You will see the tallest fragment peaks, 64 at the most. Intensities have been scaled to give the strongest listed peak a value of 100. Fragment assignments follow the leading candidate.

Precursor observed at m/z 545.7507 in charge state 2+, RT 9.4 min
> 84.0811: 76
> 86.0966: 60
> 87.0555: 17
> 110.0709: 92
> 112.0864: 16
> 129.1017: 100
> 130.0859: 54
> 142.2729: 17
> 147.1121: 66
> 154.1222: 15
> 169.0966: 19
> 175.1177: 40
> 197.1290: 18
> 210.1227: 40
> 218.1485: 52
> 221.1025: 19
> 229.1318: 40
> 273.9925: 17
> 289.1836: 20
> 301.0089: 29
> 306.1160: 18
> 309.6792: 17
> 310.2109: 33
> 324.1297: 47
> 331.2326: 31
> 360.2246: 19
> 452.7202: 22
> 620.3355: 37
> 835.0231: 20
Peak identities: y1 +K 147.11 | y4 +GGV 360.22 | y6 +PY 620.34 | y8^2 +HM(+15.99) 452.72 | b3 +ADH 324.13 | y1-H2O 129.10 | y1-NH3 130.09 | b3-H2O 306.12 | immonium K-NH3 84.08 | immonium H 110.07
Call: ADHM(+15.99)PYGGVK (very high, 99%)
Formula: C47H71N13O15S
Monoisotopic mass: 1089.4913 Da
Precursor mass error: -4.1 ppm
Explained intensity: 51%
Taxon: Nitrospira moscoviensis
Precursor neutral mass: 1089.487 Da
Order taken from the database: A1-D2, P5-Y6, G7-V9

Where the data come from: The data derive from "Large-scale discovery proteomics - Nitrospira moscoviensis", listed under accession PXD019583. The sample was sourced from Nitrospira moscoviensis. Sample details: run type: fraction series; strain: M-1; genome: NZ_CP011801.1; material: cells; medium: NOB mineral salts medium with nitrite; setting: membrane bioreactor, steady state; extract: soluble protein fraction, high pH reversed-phase fractionated; fraction: high pH fraction 2. The digestion used trypsin. Spectra from Q Exactive.